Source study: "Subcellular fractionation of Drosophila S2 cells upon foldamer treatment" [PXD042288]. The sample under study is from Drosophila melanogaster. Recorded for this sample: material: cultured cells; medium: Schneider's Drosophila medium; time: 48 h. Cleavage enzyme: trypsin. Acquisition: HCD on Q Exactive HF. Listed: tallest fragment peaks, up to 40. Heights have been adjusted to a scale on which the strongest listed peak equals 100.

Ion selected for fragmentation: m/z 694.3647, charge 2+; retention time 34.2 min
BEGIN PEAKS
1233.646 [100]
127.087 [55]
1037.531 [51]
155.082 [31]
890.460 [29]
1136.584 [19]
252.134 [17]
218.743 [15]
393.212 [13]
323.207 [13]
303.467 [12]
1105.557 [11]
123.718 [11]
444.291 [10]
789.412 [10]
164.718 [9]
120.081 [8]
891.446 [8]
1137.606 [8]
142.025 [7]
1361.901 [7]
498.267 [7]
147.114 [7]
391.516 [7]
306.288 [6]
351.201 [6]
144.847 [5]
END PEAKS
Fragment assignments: 147.114 [y1], 789.412 [y6], 890.460 [y7], 1037.531 [y8], 1136.584 [y9], 1233.646 [y10], 155.082 [b2], 252.134 [b3], 351.201 [b4], 498.267 [b5], 127.087 [a2], 323.207 [a4], 120.081 [F immonium]
Shortlist: {"GPPVFTEEERVK": 0.99}
PTMs: none
Theoretical neutral mass: 1386.7143 Da
Error: +0.4 ppm
Backbone bonds with an ion: 6 of 11
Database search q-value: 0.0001
Source protein: ethanolamine-phosphate cytidylyltransferase (Pect, Q9VK25)
Species: Drosophila melanogaster
Order taken from the database: G1-P2, E7-V11